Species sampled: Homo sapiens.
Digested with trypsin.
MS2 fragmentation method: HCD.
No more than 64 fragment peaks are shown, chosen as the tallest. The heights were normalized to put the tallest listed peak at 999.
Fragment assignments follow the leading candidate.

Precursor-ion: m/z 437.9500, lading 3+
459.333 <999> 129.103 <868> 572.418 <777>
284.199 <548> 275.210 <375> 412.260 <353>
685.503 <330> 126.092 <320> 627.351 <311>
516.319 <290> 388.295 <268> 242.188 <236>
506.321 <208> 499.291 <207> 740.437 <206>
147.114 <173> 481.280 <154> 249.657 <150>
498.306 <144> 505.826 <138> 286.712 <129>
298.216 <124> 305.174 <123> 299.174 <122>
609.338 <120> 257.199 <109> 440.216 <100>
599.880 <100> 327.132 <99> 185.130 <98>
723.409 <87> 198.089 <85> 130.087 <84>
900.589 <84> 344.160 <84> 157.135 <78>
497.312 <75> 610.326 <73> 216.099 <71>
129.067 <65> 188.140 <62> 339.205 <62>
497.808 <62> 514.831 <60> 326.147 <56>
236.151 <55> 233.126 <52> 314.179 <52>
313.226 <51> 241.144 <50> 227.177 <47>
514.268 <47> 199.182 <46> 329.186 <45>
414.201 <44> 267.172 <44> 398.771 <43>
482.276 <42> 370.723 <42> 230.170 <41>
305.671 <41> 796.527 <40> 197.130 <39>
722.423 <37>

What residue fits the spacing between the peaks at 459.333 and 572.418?
With a residue mass of 113.084, leucine or isoleucine (L/I) matches the gap of 113.085.

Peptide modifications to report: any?
Yes, the peptide carries acetylation on the N-terminus.

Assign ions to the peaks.
mz,ion
147.11,y1
275.21,y2
388.30,y3
459.33,y4
230.17,y4^2
572.42,y5
286.71,y5^2
685.50,y6
900.59,y8
514.83,y9^2
284.20,b2
412.26,b3
499.29,b4
627.35,b5
314.18,b5^2
740.44,b6
370.72,b6^2
129.10,y1-18
130.09,y1-17
257.20,y2-18
398.77,y7-17^2
505.83,y9-18^2
506.32,y9-17^2
267.17,b2-17
481.28,b4-18
241.14,b4-18^2
609.34,b5-18
610.33,b5-17
305.17,b5-18^2
722.42,b6-18
723.41,b6-17
157.14,internal-LA-28
185.13,internal-LA
198.09,internal-QS-18
199.18,internal-LL-28
216.10,internal-QS
227.18,internal-LL
242.19,internal-LK
298.22,internal-LLA
313.23,internal-ALK
326.15,internal-QSQ-18
329.19,internal-SQL
344.16,internal-QSQ

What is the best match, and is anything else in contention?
{"[Acetyl]-LKQSQLLALKK": "strong"}

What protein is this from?
CDK5 regulatory subunit-associated protein 3 (CDK5RAP3, Q96JB5), residues 441 to 451.

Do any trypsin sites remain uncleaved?
Missed cleavage count: 2; located after K2 and K10.